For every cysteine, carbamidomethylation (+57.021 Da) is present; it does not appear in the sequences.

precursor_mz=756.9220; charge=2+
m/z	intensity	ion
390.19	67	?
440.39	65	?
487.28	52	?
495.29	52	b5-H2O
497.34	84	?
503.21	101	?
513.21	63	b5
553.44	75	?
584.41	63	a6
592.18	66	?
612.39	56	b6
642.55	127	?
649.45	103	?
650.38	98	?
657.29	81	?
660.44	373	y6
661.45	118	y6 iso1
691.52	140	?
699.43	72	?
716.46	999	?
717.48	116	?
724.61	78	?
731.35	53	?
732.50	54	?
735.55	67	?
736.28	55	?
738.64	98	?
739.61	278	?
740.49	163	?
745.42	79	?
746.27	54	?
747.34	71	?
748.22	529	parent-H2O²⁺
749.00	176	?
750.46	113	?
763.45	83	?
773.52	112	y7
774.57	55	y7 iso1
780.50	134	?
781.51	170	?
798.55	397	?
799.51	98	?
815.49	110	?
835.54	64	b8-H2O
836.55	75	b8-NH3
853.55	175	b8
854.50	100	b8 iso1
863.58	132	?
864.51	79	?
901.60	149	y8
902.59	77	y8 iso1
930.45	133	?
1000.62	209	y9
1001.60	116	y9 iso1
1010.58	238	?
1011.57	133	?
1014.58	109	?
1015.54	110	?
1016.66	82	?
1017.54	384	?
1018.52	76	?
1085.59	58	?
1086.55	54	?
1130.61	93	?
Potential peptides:
* EVNAVVQIPSTVTR | fairly high
Molecular formula: C65H113N19O22; Mass error: -0.9 ppm; Intensity explained: 28%; Bonds covered: 4 of 13; Observed mass: 1511.829 Da; Residues whose order the peaks leave open: E1-V5, P9-R14

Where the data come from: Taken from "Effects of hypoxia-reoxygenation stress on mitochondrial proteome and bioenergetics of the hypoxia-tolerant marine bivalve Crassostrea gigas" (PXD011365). Derived from Magallana gigas. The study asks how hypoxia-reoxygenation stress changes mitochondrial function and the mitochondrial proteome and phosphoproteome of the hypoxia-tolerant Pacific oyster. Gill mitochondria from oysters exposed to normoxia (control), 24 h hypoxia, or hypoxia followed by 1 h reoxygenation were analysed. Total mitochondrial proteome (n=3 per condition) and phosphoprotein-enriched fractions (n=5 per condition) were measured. Conditions of this sample: material: gill mitochondria; extract: phosphoprotein-enriched mitochondrial proteins. The protease used was trypsin. Fragment tolerance: 0.5 m/z.